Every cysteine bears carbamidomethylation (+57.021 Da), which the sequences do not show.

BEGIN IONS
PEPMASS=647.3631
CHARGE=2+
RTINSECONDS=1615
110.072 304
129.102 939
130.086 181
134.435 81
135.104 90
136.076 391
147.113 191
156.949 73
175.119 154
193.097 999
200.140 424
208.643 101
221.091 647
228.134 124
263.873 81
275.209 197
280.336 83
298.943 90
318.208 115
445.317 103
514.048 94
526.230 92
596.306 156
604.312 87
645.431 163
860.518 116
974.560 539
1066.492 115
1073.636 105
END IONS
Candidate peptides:
  GYVNNTTVAVKK (near certain, 99%)
Calculated monoisotopic mass: 1292.7089 Da; Precursor error: +2.2 ppm; Intensity explained: 67%; Cleavages seen: 7 of 11; Species: Homo sapiens; Measured neutral mass: 1292.712 Da; Stretches of unproven order: G1-Y2, N5-T6, T7-V8, A9-V10
Interpreted peaks: 147.11 [y1+], 275.21 [y2+], 445.32 [y4+], 645.43 [y6+], 860.52 [y8+], 974.56 [y9+], 1073.64 [y10+], 221.09 [b2+], 129.10 [y1-H2O+], 130.09 [y1-NH3+], 193.10 [a2+], 136.08 [Y immonium]

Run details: The origin of the sample is Homo sapiens. Recorded for this sample: run type: fraction series; material: kidney cortex biopsy, pooled; fraction: gel slice 13. Cleaved with trypsin. Data were collected on Q Exactive HF.